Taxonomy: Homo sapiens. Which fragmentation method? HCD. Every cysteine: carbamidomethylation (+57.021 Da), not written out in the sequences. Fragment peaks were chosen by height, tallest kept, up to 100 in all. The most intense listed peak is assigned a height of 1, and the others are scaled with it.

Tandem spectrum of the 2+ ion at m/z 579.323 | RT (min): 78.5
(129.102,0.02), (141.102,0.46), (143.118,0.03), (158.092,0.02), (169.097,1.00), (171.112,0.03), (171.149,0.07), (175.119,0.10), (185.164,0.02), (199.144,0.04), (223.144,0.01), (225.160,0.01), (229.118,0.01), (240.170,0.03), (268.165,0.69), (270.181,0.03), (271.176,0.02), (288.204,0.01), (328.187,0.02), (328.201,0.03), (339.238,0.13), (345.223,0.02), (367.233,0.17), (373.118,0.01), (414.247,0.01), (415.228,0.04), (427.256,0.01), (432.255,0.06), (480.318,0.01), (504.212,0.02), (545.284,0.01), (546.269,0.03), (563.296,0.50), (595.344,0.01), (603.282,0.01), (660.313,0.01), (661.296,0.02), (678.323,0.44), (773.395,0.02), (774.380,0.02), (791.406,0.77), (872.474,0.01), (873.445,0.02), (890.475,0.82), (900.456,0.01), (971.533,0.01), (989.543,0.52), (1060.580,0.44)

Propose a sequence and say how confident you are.
PAVVIDMSGLR
Confidence: secure, 99%

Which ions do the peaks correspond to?
a2	141.102
AV-28 internal	143.118
y1-17	158.092
b2	169.097
AV internal	171.112
VV-28 internal	171.149
y1	175.119
VV internal	199.144
ID internal	229.118
a3	240.170
b3	268.165
AVV internal	270.181
y2-17	271.176
y2	288.204
VID internal	328.187
a4	339.238
y3	345.223
b4	367.233
y4-18	414.247
y4-17	415.228
VVID internal	427.256
y4	432.255
b5	480.318
y5-18	545.284
y5-17	546.269
y5	563.296
b6	595.344
y6-18	660.313
y6-17	661.296
y6	678.323
y7-18	773.395
y7-17	774.380
y7	791.406
y8-17	873.445
y8	890.475
y9-18	971.533
y9	989.543
y10	1060.580